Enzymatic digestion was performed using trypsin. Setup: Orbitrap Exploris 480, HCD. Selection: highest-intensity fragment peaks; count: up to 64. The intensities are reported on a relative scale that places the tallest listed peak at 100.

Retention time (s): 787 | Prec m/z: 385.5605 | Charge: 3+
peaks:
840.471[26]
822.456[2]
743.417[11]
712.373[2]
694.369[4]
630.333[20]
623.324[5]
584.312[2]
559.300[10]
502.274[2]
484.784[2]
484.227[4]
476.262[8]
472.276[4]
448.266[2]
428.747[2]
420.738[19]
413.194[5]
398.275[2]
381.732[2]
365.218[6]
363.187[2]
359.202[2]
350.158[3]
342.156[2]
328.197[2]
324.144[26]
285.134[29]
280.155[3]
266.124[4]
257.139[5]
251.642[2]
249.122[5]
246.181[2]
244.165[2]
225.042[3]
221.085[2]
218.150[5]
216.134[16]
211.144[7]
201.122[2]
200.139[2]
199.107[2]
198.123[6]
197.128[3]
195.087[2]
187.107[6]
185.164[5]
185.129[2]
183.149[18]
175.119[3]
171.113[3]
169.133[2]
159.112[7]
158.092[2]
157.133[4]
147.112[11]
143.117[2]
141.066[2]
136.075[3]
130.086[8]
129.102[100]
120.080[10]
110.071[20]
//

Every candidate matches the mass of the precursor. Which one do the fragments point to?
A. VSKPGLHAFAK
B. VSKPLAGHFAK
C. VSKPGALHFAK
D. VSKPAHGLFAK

Option B. Count the b and y ions that match: 8 for A, 13 for B, 10 for C and 8 for D.

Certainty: 99%
Fragment ions: imm. H (110.071), imm. F (120.080), y1-H2O (129.102), y1-NH3 (130.086), y1 (147.112), a2 (159.112), b2 (187.107), y2-H2O (200.139), y2-NH3 (201.122), y2 (218.150), y4++ (251.642), int(AGH) (266.124), y5++ (280.155), int(GHF) (342.156), y3 (365.218), int(AGHF) (413.194), y8++ (420.738), int(PLAGH) (476.262), y9++ (484.784), y4 (502.274), y5 (559.300), int(PLAGHF) (623.324), y6 (630.333), y7 (743.417), y8 (840.471)